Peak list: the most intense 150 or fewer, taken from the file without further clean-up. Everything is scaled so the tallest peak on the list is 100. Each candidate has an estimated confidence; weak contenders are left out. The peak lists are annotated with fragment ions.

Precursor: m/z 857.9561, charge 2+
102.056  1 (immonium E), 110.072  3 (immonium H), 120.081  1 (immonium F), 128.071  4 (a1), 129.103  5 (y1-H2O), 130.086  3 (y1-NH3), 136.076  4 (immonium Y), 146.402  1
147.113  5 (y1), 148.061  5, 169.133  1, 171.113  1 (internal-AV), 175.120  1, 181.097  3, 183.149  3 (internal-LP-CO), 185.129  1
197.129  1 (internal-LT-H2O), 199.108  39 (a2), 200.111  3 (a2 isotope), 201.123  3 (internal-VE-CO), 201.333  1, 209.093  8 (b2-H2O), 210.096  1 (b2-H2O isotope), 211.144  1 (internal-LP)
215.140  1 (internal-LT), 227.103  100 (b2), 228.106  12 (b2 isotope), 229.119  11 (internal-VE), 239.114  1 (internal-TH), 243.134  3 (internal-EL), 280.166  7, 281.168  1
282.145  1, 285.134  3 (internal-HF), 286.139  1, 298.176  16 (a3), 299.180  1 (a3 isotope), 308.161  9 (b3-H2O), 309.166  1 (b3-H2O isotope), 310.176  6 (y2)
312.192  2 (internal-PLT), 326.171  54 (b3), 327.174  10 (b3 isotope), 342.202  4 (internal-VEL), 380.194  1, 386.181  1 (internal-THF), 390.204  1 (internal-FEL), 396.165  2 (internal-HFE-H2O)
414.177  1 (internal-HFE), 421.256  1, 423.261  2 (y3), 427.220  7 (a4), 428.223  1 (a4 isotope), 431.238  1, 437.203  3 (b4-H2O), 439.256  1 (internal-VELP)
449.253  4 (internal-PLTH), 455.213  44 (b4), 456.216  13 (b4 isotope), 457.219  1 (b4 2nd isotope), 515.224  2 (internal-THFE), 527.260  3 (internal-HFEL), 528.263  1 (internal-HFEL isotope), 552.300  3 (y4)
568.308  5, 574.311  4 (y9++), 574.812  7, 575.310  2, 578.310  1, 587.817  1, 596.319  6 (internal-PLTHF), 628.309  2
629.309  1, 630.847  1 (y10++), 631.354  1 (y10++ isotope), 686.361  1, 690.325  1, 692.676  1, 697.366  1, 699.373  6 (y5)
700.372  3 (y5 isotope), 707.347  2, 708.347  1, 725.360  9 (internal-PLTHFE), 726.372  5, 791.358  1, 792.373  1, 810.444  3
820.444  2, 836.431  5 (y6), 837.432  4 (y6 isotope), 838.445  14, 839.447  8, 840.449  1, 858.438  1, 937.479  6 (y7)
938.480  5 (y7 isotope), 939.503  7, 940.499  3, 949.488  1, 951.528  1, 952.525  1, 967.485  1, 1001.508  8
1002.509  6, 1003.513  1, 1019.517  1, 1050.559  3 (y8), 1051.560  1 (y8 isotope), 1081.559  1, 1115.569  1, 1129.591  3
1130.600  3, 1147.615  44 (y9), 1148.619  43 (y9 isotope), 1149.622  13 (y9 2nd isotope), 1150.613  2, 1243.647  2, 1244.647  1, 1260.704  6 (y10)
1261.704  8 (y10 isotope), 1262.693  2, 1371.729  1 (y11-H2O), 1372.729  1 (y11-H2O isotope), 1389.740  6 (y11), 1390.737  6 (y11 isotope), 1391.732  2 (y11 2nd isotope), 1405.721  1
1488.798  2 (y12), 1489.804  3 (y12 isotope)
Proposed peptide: [Delta:H(2)C(2)]-EAVELPLTHFELYK
Probability: 85%
Mods: an acetaldehyde adduct on the N-terminus
Calculated mass: 1713.8978 Da
Mass error: -0.1 ppm
Matched intensity: 82%
Bond coverage: 12 of 13
Protein match: 26S proteasome regulatory subunit 6B (PSMC4, P43686)
Species: Homo sapiens
Observed mass: 1713.898 Da

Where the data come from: Material from Homo sapiens was analysed. Sample details: strain: HCT116; material: cells; genotype: PSMD6-EGFP-3xFLAG knock-in (homozygous); treatment: formaldehyde cross-linking 0.2%; extract: anti-FLAG pull-down, FLAG peptide elution. Cleavage enzyme: trypsin. Fragmentation was carried out by HCD, with Q Exactive as the instrument.